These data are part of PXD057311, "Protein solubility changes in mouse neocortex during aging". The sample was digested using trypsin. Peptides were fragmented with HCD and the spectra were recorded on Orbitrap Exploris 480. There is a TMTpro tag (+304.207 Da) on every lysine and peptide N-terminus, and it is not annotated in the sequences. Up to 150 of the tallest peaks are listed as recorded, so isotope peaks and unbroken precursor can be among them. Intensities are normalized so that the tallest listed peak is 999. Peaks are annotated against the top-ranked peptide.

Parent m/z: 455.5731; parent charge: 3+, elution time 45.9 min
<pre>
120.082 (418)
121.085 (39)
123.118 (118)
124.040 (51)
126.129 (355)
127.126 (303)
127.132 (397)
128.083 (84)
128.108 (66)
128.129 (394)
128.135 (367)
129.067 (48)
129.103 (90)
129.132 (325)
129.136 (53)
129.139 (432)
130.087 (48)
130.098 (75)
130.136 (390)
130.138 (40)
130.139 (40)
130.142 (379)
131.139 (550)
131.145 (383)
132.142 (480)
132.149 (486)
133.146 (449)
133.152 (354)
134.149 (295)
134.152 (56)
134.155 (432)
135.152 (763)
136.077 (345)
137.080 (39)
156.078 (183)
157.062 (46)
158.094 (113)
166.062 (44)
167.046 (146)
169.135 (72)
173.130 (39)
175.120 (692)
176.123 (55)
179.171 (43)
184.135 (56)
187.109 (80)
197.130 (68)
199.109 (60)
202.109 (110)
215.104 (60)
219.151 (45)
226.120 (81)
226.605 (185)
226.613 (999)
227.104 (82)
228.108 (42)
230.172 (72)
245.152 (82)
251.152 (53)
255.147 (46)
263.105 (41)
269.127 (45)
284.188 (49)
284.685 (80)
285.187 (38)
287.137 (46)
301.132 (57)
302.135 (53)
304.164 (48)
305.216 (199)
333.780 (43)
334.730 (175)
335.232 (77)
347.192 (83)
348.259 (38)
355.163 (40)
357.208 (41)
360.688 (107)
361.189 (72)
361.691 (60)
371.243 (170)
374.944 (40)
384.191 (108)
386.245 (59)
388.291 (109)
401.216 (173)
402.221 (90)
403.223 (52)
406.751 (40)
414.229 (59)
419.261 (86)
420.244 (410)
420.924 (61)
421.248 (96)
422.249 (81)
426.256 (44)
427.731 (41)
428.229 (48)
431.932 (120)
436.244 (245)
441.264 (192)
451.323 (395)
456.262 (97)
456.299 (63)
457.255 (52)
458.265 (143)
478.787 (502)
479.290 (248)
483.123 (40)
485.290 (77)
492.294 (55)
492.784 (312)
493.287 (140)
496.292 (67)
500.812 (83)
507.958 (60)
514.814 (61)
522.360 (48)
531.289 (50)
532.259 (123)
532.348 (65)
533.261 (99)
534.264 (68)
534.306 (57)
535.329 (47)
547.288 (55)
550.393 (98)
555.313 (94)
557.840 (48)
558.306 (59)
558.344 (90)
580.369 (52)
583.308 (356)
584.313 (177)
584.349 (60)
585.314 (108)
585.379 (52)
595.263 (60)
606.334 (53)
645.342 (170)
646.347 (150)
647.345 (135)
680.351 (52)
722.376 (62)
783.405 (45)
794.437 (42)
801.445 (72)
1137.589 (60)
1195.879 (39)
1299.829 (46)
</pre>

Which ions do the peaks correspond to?
reporter ion (126.129) | reporter ion (127.126) | reporter ion (127.132) | reporter ion (128.129) | reporter ion (128.135) | reporter ion (129.132) | reporter ion (129.136) | reporter ion (129.139) | reporter ion (130.136) | reporter ion (130.138) | reporter ion (130.139) | reporter ion (130.142) | reporter ion (131.139) | reporter ion (131.145) | reporter ion (132.142) | reporter ion (132.149) | reporter ion (133.146) | reporter ion (133.152) | reporter ion (134.149) | reporter ion (134.152) | reporter ion (134.155) | reporter ion (135.152) | imm Y (136.077) | imm Y isotope (137.080) | y1-NH3 (158.094) | y1 (175.120) | y1 isotope (176.123) | y2-NH3 (287.137) | y2 (304.164) | intact tag (305.216) | b3++ (360.688) | b3++ isotope (361.189) | b3++ 2nd isotope (361.691) | y3-NH3 (384.191) | y3 (401.216) | y3 isotope (402.221) | y3 2nd isotope (403.223) | b1 (420.244) | b1 isotope (421.248) | y4 (532.259) | a2 (555.313) | b2 (583.308) | b2 isotope (584.313) | b2 2nd isotope (585.314) | y5 (645.342)

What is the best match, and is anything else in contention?
DYHLMPER - secure, 99%